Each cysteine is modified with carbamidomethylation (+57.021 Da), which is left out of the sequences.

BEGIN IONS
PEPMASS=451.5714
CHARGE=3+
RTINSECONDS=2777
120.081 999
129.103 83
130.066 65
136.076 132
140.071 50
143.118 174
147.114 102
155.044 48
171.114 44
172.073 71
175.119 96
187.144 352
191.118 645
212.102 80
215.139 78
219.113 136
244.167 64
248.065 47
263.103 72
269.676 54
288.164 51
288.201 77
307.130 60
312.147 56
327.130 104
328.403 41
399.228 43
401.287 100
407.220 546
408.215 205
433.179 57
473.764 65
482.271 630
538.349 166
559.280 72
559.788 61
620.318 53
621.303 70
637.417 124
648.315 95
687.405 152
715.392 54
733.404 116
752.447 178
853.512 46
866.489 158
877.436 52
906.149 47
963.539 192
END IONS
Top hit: AFGNPNDVHLLR (very high)
Calculated monoisotopic mass: 1351.6997 Da
Precursor error: -5.4 ppm
Explained intensity: 55%
Cleavages seen: 9 of 11
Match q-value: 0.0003
Source protein: DNA, SC001 (AO090001000184, Q2UNY3)
Protein's organism: Aspergillus oryzae
Measured neutral mass: 1351.692 Da
Order not fixed by the main ion series: A1-F2, G3-N4
Identified fragments: imm F (120.081), int GN (172.073), y1 (175.119), a2 (191.118), int NP (212.102), b2 (219.113), y4(2+) (269.676), y2 (288.201), int PND (327.130), y3 (401.287), y8-17(2+) (473.764), y8(2+) (482.271), y4 (538.349), y5 (637.417), y6 (752.447), y7 (866.489), y8 (963.539)

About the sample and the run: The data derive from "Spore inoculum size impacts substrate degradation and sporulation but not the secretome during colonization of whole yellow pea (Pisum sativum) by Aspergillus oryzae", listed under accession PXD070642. Species in the dataset: Lathyrus oleraceus and Aspergillus oryzae RIB40. Digestion protease: trypsin. Instrument for these spectra: Orbitrap Exploris 480.